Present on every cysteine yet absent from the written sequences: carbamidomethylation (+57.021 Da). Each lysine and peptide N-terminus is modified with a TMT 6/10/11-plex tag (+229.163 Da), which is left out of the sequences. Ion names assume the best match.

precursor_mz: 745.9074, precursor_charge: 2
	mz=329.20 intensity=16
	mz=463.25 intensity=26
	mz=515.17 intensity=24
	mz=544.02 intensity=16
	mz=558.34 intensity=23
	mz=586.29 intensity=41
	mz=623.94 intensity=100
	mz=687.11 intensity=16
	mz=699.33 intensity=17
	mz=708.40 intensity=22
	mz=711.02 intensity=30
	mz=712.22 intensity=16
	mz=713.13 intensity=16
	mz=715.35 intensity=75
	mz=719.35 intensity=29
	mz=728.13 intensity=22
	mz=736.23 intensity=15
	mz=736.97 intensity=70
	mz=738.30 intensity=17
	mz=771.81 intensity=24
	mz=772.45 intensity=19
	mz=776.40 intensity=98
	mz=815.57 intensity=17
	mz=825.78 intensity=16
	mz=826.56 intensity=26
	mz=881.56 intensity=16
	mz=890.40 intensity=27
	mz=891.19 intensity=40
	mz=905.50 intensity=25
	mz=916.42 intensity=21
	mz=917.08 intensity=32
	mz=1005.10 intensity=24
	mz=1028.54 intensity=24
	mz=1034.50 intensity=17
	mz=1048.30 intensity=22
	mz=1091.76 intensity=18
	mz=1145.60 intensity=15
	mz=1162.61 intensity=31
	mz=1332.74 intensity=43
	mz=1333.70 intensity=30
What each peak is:
463.25	y2
776.40	y5
905.50	y6
1034.50	y7
1162.61	y8
329.20	b1
586.29	b3
715.35	b4
1028.54	b7
1145.60	y8-NH3
558.34	a3
736.97	p-H2O(2+)
Best candidate: VQEEPSESK
How sure: very strong, 99%
Alternative assignments: nothing close
PTMs: only the fixed ones; Elemental formula: C58[13C]8H109N13[15N]2O23; Precursor mass error: -1.8 ppm; Share of listed intensity explained: 39%; Protein match: Ankyrin repeat and sterile alpha motif domain containing 1A (Anks1a, A0A8I6AJG9); Protein positions: 896-904; Measured neutral mass: 1489.800 Da

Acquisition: This sample is of Rattus norvegicus origin. Experimental condition: strain: Han Wistar (RjHan:WI); time: 12 weeks on diet; diet: CDAA and CSAA animals mixed in one TMT plex. Cleavage enzyme: trypsin. Acquisition: CID on Orbitrap Fusion Lumos. The fragment scans are low resolution (about ±0.5 m/z).